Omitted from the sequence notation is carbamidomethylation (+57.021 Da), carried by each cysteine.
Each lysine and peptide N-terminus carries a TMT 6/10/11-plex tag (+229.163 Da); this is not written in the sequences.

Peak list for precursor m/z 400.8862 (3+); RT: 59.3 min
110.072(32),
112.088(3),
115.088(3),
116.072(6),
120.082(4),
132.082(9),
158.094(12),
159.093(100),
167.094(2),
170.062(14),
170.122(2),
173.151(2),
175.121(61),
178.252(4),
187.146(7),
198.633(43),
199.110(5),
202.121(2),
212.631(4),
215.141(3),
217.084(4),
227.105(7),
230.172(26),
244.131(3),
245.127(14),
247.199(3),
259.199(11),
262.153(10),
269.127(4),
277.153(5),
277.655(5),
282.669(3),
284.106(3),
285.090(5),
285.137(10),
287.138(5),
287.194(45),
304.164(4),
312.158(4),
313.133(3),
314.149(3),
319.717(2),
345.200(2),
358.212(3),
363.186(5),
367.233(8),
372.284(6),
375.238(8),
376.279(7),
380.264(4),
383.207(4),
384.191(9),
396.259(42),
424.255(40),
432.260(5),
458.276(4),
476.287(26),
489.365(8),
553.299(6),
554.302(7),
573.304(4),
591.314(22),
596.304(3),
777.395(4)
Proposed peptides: {"GHWDTLSR": "99%"}
Chemical formula: C50[13C]4H82N15[15N]O15
Mass error: +9.8 ppm
Protein's organism: Desulfitobacterium hafniense
Precursor neutral mass: 1199.637 Da
Explained peaks: y1 175.121; y2 262.153; y3 375.238; y4 476.287; y5 591.314; y6 777.395; b1 287.194; b2 424.255; b2++ 212.631; b4++ 363.186; y1-NH3 158.094; y2-NH3 245.127; y3-NH3 358.212; y4-H2O 458.276; y5-H2O 573.304; a1 259.199; a2 396.259; TL-CO internal 187.146; TL internal 215.141; DT internal 217.084; imm H 110.072; imm R-NH3 112.088; imm W 159.093; tag ion 230.172

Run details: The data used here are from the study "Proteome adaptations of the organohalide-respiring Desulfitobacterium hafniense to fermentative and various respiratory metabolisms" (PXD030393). Species of origin: Desulfitobacterium hafniense DCB-2. Recorded for this sample: strain: DCB-2; material: cells; extract: OFF-Gel peptide fraction; fraction: 09. Protease used: trypsin. Fragmentation by HCD; spectra measured on Orbitrap Fusion Lumos.